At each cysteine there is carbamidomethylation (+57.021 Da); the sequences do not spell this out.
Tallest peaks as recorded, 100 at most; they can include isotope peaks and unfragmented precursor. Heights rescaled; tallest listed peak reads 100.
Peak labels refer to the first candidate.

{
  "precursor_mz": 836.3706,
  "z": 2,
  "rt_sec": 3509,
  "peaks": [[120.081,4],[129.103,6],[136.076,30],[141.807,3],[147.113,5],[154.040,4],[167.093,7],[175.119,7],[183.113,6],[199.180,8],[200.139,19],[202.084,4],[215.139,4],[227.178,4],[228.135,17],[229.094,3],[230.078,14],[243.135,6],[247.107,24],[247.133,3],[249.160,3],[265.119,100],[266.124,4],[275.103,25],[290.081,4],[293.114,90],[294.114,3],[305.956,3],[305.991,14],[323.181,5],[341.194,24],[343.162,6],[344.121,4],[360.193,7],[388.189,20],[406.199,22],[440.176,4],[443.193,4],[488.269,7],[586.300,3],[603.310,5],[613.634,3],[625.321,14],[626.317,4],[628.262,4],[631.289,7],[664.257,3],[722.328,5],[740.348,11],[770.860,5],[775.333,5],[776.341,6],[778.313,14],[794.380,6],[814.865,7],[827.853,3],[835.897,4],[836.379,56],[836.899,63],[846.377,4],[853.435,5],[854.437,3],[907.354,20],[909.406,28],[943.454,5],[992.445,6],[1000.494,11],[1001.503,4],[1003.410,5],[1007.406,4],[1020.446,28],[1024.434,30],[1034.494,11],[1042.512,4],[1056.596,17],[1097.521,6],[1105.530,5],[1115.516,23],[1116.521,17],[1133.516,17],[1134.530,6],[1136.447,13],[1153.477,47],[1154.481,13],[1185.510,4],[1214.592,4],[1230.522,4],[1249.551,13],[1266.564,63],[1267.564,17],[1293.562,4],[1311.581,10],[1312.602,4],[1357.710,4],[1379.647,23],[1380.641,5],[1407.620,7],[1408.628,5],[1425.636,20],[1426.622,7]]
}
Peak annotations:
247.13	y2
794.38	y6
909.41	y7
1024.43	y8
1153.48	y9
1266.56	y10
1379.65	y11
293.11	b2
406.20	b3
1311.58	b10
1425.64	b11
343.16	y3-H2O
1007.41	y8-NH3
1136.45	y9-NH3
275.10	b2-H2O
388.19	b3-H2O
1407.62	b11-H2O
265.12	a2
836.38	precursor 2+
199.18	internal IL-CO
200.14	internal NI-CO
215.14	internal LE-CO
227.18	internal IL
228.14	internal NI
229.09	internal NN
243.14	internal LE
136.08	imm. Y
266.12	a2 iso1
294.11	b2 iso1
1154.48	y9 iso1
1267.56	y10 iso1
1380.64	y11 iso1
1408.63	b11-H2O iso1
Peptide call: EYILEDDRYNNID
Confidence in the match: 0.90
Mods: none
Matched intensity: 55%
Bond coverage: 8 of 12
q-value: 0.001
Species: Clostridioides difficile
Observed mass: 1670.727 Da
Peptide ends: one end was not made by the enzyme
Stretches of unproven order: E1-Y2, R8-N10, I12-D13

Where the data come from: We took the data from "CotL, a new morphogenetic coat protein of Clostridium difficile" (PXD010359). The sample originates from Clostridioides difficile 630. The study characterises CotL, a spore coat protein of Clostridioides difficile needed for assembly of the spore coat and exosporium. Shotgun proteomics of purified spores was used to identify spore proteins. Only one run, from strain 630 spores, is deposited here. Recorded for this sample: strain: 630; material: spores; extract: total spore proteins, urea 8 M. Proteolysis was carried out with trypsin. The instrument was Q Exactive HF, and the fragmentation method was HCD.